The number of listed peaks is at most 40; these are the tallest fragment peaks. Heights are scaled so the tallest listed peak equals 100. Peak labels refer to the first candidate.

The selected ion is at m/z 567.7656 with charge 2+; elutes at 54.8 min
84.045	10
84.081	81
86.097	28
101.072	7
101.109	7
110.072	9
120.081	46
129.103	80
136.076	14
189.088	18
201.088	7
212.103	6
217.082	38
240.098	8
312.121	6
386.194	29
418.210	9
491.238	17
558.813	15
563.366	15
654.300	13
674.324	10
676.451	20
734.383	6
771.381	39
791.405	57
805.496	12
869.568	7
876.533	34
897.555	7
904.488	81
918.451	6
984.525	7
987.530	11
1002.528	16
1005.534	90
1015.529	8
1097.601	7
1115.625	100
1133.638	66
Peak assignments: 418.210 y3 +HYV; 674.324 y6 +GAQ; 771.381 y7 +P; 386.194 y7++; 918.451 y8 +F; 217.082 b2 +SE; 189.088 a2; 491.238 internal PGAQH; 654.300 internal PGAQHY; 84.045 Imm-E-H2O; 101.072 Imm-Q; 110.072 Imm-H; 120.081 Imm-F; 136.076 Imm-Y
Suggested sequence: SEFPGAQHYV
How sure: high, 90%
PTMs: none; Formula: C52H71N13O16; Share of listed intensity explained: 25%; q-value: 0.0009; Protein's organism: Homo sapiens; Measured neutral mass: 1133.517 Da; Stretches of unproven order: S1-E2, G5-Q7, H8-V10

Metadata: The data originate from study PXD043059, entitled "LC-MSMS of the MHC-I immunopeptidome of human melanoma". The sample was taken from Homo sapiens. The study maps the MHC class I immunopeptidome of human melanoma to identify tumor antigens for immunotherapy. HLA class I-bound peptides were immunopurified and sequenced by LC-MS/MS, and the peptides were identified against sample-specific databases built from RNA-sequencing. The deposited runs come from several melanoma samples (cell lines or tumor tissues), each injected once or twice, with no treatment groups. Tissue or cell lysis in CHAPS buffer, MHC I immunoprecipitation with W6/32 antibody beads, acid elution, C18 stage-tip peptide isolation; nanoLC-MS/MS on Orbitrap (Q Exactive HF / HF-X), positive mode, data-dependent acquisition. Sample details: extract: MHC class I immunoprecipitated peptides. Protease treatment was omitted before the peptides were measured.